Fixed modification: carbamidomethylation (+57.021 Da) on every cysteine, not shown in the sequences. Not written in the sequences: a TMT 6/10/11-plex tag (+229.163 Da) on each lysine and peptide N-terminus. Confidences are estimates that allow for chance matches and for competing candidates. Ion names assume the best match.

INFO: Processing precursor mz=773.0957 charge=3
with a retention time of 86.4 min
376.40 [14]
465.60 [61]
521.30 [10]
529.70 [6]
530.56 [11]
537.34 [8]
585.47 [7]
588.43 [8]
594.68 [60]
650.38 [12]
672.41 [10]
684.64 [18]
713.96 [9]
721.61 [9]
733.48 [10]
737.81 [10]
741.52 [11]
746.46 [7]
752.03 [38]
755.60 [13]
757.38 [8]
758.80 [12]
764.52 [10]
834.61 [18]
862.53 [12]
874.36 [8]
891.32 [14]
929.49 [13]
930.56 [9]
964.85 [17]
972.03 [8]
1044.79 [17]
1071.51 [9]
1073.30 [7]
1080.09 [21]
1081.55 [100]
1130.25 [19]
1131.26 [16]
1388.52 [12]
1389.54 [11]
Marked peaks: 733.48 = y(2) | 929.49 = y(4) | 465.60 = y(4)^2 | 529.70 = y(5)^2 | 834.61 = y(10)^2 | 891.32 = y(11)^2 | 964.85 = y(12)^2 | 537.34 = b(2) | 650.38 = b(3) | 1130.25 = b(7) | 1388.52 = b(9) | 585.47 = y(6)-18^2 | 588.43 = y(11)-18^3 | 376.40 = y(1) or b(4)^2 | 594.68 = y(6)^2 or y(11)^3 | 930.56 = y(4) iso1 | 1131.26 = b(7) iso1 | 1389.54 = b(9) iso1
Peptide call: CFITYTDEEPVKK
How sure: 99%
Modified residues: only the fixed ones | Formula: C97[13C]12H172N19[15N]3O30S | Matched intensity: 47% | Backbone bonds with an ion: 7 of 12 | From protein: Heterogeneous nuclear ribonucleoprotein D-like (HNRNPDL, O14979) | Precursor neutral mass: 2316.265 Da | Order taken from the database: T4-D7, P10-V11

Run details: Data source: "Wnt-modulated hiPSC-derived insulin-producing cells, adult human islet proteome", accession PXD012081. Organism(s): Homo sapiens. Conditions of this sample: run type: fraction series; material: hiPSC-derived pancreatic endocrine cells and adult pancreatic islets (mixed in TMT pool); extract: basic pH reversed-phase peptide fraction. The enzyme used for digestion was trypsin. Which instrument and fragmentation? Orbitrap Fusion and CID. Fragment m/z values are accurate only to about 0.5.